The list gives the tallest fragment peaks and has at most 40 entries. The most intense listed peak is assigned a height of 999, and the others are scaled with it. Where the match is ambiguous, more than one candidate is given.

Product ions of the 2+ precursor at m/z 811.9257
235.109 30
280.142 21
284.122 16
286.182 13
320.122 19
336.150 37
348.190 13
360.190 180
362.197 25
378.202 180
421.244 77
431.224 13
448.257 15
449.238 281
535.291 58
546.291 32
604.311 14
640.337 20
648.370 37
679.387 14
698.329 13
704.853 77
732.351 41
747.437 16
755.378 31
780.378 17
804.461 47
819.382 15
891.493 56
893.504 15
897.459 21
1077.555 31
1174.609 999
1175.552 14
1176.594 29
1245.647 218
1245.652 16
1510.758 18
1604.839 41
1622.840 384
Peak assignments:
448.26 → y4
535.29 → y5
648.37 → y6
747.44 → y7
804.46 → y8
891.49 → y9
1077.56 → y11
1174.61 → y12
1245.65 → y13
704.85 → y14(2+)
755.38 → y15(2+)
378.20 → b3
449.24 → b4
546.29 → b5
732.35 → b7
819.38 → b8
360.19 → b3-H2O
431.22 → b4-H2O
421.24 → a4
1622.84 → p
284.12 → int PGE
ID: LTYAPGESGVISAVMK
P(correct): 99%
Share of listed intensity explained: 81%
Bond coverage: 11 of 15
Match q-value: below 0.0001
Organism: Akkermansia muciniphila
Observed mass: 1621.837 Da

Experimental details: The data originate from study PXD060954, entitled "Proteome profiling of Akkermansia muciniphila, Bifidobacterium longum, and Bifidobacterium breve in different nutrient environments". The sample was taken from Akkermansia muciniphila ATCC BAA-835. The sample: strain: ATCC BAA-835; treatment: monoculture; medium: BHI base medium; material: cell pellet; time: 24 h. For digestion, trypsin was used. These spectra were measured on timsTOF Pro.